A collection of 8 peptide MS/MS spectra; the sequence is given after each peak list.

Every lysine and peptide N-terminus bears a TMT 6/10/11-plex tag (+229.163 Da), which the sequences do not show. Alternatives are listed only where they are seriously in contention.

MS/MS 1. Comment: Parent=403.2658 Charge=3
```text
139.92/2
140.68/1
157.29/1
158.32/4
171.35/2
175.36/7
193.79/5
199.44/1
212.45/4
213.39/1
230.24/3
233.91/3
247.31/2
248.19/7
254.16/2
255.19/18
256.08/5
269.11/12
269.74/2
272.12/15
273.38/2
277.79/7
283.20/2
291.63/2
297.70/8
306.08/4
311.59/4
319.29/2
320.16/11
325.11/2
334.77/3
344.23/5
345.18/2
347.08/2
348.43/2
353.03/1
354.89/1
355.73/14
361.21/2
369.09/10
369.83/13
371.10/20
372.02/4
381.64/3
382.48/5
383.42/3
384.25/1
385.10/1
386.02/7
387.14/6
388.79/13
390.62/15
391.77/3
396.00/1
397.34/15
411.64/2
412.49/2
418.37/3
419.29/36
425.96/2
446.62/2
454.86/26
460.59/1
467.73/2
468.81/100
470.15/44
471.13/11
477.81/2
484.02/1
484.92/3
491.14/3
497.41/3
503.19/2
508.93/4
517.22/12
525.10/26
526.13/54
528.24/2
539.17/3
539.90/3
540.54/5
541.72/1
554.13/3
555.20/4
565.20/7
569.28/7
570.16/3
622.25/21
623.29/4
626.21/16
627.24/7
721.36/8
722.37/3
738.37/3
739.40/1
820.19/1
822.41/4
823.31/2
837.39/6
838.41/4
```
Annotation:
- y(2) +PR, 272.12
- y(3) +V, 371.10
- y(4) +V, 470.15
- y(5) +V, 569.28
- y(6) +G, 626.21
- y(8) +PV, 822.41
- b(1) +R, 386.02
- b(4)(2+) +PVG, 320.16
- b(5) +V, 738.37
- b(5)(2+), 369.83
- b(6) +V, 837.39
- b(6)(2+), 419.29
- b(7)(2+) +V, 468.81
- b(8)(2+) +P, 517.22
- b(5)-NH3, 721.36
- parent-H2O(3+), 397.34
- y(3) isotope, 372.02
- y(4) isotope, 471.13
- y(5) isotope, 570.16
- y(6) isotope, 627.24
- b(5)-NH3 isotope, 722.37
- b(5) isotope, 739.40
- y(8) isotope, 823.31
- b(6) isotope, 838.41
Leading candidate: RPVGVVVPR
Estimated confidence: firm, 99%

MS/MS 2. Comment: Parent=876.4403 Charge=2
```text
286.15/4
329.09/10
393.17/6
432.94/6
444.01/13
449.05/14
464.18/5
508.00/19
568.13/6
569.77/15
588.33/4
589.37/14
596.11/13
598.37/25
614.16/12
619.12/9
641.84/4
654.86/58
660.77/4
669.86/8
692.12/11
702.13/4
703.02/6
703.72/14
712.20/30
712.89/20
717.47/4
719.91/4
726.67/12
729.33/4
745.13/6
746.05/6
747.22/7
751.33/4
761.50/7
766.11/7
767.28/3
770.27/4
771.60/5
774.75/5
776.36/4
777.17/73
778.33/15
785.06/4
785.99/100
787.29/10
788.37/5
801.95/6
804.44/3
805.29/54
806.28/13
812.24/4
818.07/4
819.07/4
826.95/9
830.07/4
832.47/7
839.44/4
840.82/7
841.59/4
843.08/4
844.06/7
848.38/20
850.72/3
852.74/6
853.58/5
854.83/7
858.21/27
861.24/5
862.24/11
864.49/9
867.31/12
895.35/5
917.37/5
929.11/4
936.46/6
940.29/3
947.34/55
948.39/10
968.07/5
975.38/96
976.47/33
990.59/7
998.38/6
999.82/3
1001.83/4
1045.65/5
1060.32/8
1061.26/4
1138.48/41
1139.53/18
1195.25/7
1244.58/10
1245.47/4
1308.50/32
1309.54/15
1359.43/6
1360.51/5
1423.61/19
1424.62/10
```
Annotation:
- y(2) +FY, 329.09
- y(3) +D, 444.01
- y(5) +GL, 614.16
- y(6) +Y, 777.17
- y(8) +GI, 947.34
- y(9) +I, 1060.32
- y(11) +PS, 1244.58
- y(12) +D, 1359.43
- b(1) +Y, 393.17
- b(2) +D, 508.00
- b(4) +PS, 692.12
- b(5) +I, 805.29
- b(6) +G, 862.24
- b(7) +I, 975.38
- b(8) +Y, 1138.48
- b(10) +GL, 1308.50
- b(11) +D, 1423.61
- y(5)-H2O, 596.11
- b(5)-H2O, 787.29
- parent-H2O(2+), 867.31
- y(6) isotope, 778.33
- b(5)-H2O isotope, 788.37
- b(5) isotope, 806.28
- y(8) isotope, 948.39
- b(7) isotope, 976.47
- y(9) isotope, 1061.26
- b(8) isotope, 1139.53
- y(11) isotope, 1245.47
- b(10) isotope, 1309.54
- y(12) isotope, 1360.51
- b(11) isotope, 1424.62
Leading candidate: YDPSIGIYGLDFY
Estimated confidence: firm, 99%

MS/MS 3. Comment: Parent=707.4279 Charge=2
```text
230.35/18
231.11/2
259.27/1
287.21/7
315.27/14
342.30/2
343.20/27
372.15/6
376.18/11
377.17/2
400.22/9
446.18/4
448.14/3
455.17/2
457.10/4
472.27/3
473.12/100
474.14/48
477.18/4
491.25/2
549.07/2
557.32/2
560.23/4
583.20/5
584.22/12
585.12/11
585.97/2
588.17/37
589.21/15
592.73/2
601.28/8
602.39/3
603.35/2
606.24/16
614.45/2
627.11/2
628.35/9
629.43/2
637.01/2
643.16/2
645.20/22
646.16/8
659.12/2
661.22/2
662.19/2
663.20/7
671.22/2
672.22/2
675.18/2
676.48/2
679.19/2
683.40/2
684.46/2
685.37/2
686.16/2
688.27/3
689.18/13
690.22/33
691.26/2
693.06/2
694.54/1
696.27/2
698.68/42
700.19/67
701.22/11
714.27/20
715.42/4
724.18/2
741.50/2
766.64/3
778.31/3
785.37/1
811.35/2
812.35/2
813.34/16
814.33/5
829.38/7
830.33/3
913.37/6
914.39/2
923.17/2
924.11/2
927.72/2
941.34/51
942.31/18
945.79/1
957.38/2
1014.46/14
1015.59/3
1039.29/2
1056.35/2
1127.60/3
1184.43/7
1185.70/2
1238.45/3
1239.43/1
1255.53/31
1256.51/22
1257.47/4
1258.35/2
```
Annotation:
- y(1) +K, 376.18
- y(2) +P, 473.12
- y(3) +Q, 601.28
- y(4) +I, 714.27
- y(5) +D, 829.38
- y(6) +Q, 957.38
- y(7) +G, 1014.46
- y(8) +I, 1127.60
- b(2) +GI, 400.22
- b(3) +G, 457.10
- b(5) +QD, 700.19
- b(6) +I, 813.34
- b(7) +Q, 941.34
- y(2)-H2O, 455.17
- y(3)-H2O, 583.20
- y(3)-NH3, 584.22
- a(2), 372.15
- a(7), 913.37
- parent-H2O(2+), 698.68
- y(1) isotope, 377.17
- y(3) isotope, 602.39
- b(5) isotope, 701.22
- y(4) isotope, 715.42
- b(6) isotope, 814.33
- y(5) isotope, 830.33
- b(7) isotope, 942.31
- y(7) isotope, 1015.59
Leading candidate: GIGQDIQPK
Estimated confidence: firm, 99%

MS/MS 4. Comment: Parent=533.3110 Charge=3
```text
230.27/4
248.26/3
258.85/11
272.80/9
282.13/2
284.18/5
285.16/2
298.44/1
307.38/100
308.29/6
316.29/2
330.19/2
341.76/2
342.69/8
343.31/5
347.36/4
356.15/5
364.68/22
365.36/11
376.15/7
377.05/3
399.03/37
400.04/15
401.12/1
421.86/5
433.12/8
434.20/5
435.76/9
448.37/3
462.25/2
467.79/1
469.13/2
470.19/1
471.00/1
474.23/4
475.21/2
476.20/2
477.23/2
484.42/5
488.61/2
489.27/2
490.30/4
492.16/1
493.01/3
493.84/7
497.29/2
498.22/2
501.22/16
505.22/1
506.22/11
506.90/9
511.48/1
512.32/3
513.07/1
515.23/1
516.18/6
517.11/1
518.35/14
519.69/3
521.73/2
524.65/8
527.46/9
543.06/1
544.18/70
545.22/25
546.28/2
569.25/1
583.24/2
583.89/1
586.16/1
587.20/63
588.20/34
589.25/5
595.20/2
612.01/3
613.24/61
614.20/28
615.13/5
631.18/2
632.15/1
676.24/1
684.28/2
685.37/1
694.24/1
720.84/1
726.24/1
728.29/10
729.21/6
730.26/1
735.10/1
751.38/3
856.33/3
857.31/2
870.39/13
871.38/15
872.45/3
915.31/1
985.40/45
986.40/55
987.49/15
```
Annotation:
- y(1) +K, 376.15
- y(2) +G, 433.12
- y(3) +T(-18.01), 516.18
- y(3)(2+), 258.85
- y(4) +P, 613.24
- y(4)(2+), 307.38
- y(5) +D, 728.29
- y(5)(2+), 364.68
- y(7)(2+) +PW, 506.22
- b(2) +IM, 474.23
- b(3) +L, 587.20
- b(4) +P, 684.28
- b(5) +W, 870.39
- b(5)(2+), 435.76
- b(6) +D, 985.40
- parent-H2O(3+), 527.46
- y(3) isotope, 517.11
- y(4) isotope, 614.20
- b(4) isotope, 685.37
- y(5) isotope, 729.21
Leading candidate: IMLPWDPT(-18.01)GK
Estimated confidence: good, 90%

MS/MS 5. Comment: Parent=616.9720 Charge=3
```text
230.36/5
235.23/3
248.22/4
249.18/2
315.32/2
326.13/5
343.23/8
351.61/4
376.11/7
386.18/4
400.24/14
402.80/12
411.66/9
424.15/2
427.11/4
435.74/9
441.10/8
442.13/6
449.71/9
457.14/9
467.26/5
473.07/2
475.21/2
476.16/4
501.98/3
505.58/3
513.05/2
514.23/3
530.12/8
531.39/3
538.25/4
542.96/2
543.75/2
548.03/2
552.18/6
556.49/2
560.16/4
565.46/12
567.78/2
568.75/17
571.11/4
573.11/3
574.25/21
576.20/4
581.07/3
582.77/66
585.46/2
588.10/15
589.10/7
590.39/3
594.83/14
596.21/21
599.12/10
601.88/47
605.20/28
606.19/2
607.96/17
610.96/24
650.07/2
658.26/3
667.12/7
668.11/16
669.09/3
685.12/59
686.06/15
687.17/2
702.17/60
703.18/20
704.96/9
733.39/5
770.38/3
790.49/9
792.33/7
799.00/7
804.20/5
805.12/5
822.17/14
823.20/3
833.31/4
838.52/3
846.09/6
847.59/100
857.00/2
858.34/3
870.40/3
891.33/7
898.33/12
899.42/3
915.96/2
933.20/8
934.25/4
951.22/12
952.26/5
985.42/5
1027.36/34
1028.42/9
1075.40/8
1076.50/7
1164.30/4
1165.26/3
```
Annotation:
- y(5), 441.10
- y(6) +F, 588.10
- y(7) +P, 685.12
- y(7)(2+), 343.23
- y(8) +H, 822.17
- y(8)(2+), 411.66
- y(9) +E, 951.22
- y(9)(2+), 476.16
- y(11)(2+) +PV, 574.25
- b(2) +GV, 386.18
- b(3) +A, 457.14
- b(5) +MN, 702.17
- b(6)(2+) +P, 400.24
- b(7) +V, 898.33
- b(7)(2+), 449.71
- b(8) +E, 1027.36
- b(9)(2+) +H, 582.77
- b(11)(2+) +PF, 704.96
- b(14)(2+) +GGG, 790.49
- b(15)(2+) +N, 847.59
- y(7)-H2O, 667.12
- y(7)-NH3, 668.11
- parent-H2O(3+), 610.96
- y(6) isotope, 589.10
- y(7)-NH3 isotope, 669.09
- y(7) isotope, 686.06
- b(5) isotope, 703.18
- y(8) isotope, 823.20
- b(7) isotope, 899.42
- y(9) isotope, 952.26
- b(8) isotope, 1028.42
Leading candidate: GVAMNPVEHPFGGGNH
Estimated confidence: firm, 99%

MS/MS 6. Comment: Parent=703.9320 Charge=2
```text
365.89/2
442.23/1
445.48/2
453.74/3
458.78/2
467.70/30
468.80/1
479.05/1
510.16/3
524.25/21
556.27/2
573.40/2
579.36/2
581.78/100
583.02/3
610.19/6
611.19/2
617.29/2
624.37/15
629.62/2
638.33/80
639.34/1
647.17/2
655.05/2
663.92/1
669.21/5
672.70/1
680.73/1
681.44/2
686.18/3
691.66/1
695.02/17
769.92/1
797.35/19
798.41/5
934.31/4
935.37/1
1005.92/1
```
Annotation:
- y(5), 610.19
- b(4), 669.21
- b(5) +Q, 797.35
- b(6) +H, 934.31
- b(6)(2+), 467.70
- b(8)(2+) +LD, 581.78
- b(9)(2+) +L, 638.33
- parent-H2O(2+), 695.02
- y(5) isotope, 611.19
- b(5) isotope, 798.41
- b(6) isotope, 935.37
Leading candidate: LVNLQHLDLL
Estimated confidence: firm, 99%

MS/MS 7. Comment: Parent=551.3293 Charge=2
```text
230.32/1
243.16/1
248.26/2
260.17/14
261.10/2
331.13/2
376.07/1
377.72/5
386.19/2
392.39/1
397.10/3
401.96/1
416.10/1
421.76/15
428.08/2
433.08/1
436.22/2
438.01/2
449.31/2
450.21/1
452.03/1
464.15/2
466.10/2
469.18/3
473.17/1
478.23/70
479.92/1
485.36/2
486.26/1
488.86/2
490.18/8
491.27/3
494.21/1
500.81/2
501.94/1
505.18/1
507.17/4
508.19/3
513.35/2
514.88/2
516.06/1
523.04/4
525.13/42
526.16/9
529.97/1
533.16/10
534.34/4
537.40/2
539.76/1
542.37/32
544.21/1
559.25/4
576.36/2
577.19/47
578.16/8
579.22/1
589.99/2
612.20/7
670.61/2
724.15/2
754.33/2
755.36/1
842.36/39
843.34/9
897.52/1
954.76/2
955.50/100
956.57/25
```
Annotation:
- y(2) +LQ, 260.17
- y(4) +PA, 428.08
- y(5) +P, 525.13
- y(6) +S, 612.20
- b(2) +FL, 490.18
- b(3) +S, 577.19
- b(6) +PPA, 842.36
- b(7) +L, 955.50
- y(5)-H2O, 507.17
- b(3)-H2O, 559.25
- b(5)-NH3, 754.33
- parent-H2O(2+), 542.37
- b(2) isotope, 491.27
- y(5) isotope, 526.16
- b(3) isotope, 578.16
- b(6) isotope, 843.34
- b(7) isotope, 956.57
Leading candidate: FLSPPALQ
Estimated confidence: firm, 99%

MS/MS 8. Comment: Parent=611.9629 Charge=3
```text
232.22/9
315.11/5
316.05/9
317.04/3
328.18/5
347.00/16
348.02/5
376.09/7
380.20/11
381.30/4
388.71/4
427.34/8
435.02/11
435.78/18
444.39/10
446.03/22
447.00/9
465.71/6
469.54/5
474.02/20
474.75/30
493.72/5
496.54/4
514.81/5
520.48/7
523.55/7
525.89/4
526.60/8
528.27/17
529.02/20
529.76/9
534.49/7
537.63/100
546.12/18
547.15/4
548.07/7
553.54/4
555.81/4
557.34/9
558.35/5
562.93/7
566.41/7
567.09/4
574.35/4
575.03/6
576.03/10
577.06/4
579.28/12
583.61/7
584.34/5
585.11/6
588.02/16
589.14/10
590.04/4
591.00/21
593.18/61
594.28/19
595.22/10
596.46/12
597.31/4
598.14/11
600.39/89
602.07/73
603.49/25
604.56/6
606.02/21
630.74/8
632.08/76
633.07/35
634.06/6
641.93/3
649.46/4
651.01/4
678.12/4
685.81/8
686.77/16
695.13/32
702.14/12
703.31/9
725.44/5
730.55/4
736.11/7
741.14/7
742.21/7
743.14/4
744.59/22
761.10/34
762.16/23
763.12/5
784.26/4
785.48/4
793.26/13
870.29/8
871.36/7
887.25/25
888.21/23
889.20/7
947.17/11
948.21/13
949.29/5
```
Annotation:
- y(3) +N(+0.98)GR, 347.00
- y(4) +V, 446.03
- y(5) +E, 575.03
- y(6) +G, 632.08
- y(7) +E, 761.10
- y(8) +W, 947.17
- y(8)(2+), 474.02
- b(4), 702.14
- b(6) +GQ, 887.25
- b(7)(2+) +W, 537.63
- b(8)(2+) +E, 602.07
- b(10)(2+) +GE, 695.13
- b(5)-NH3, 742.21
- b(6)-NH3, 870.29
- b(7)-H2O(2+), 528.27
- b(10)-H2O(2+), 685.81
- parent-H2O(3+), 606.02
- y(4) isotope, 447.00
- y(6) isotope, 633.07
Leading candidate: MNINGQWEGEVN(+0.98)GR
Estimated confidence: good, 95%

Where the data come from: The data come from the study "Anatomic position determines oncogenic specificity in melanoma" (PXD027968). The origin of the sample is Homo sapiens. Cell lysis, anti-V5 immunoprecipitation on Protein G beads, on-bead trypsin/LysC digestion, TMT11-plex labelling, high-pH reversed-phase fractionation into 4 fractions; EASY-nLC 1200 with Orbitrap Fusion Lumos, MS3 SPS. The sample: strain: WM3918; material: melanoma cells; genotype: CRKL overexpression; extract: anti-V5 immunoprecipitation; multiplexed groups: V5-tagged CRKL bait (6 replicates) and untagged CRKL control (5 replicates). enzyme=trypsin. The peptide ions were fragmented by CID; the mass spectrometer was Orbitrap Fusion Lumos. Fragment tolerance: 0.5 m/z.